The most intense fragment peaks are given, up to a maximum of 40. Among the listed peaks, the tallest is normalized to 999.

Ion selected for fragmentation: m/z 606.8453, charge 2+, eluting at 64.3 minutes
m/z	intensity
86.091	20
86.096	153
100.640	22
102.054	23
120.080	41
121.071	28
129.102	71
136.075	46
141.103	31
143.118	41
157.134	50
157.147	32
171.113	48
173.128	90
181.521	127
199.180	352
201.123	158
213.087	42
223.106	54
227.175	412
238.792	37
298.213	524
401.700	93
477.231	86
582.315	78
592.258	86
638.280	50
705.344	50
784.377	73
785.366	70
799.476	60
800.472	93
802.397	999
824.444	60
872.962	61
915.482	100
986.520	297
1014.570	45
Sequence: IIAIPIDDNTK
Confidence: 99%
Monoisotopic mass: 1211.6762 Da | Precursor mass error: -0.1 ppm | Intensity explained: 72% | From protein: Mitogen-activated protein kinase (TGME49_233010, S8GK09) | Protein positions: 321-331 | Precursor neutral mass: 1211.676 Da | Order not fixed by the main ion series: D8-K11
Peak annotations: [(86.096, "Imm-L/I"), (129.102, "y1-H2O+"), (199.180, "a2+"), (227.175, "b2+"), (298.213, "b3+"), (401.700, "y7++"), (477.231, "y4+"), (592.258, "y5+"), (705.344, "y6+"), (784.377, "y7-H2O+"), (785.366, "y7-NH3+"), (802.397, "y7+"), (915.482, "y8+"), (986.520, "y9+")]

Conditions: The sample originates from Toxoplasma gondii ME49. Recorded for this sample: strain: ME49; extract: in-gel tryptic digest. Protease for the digest: trypsin. Instrument for these spectra: Orbitrap Eclipse.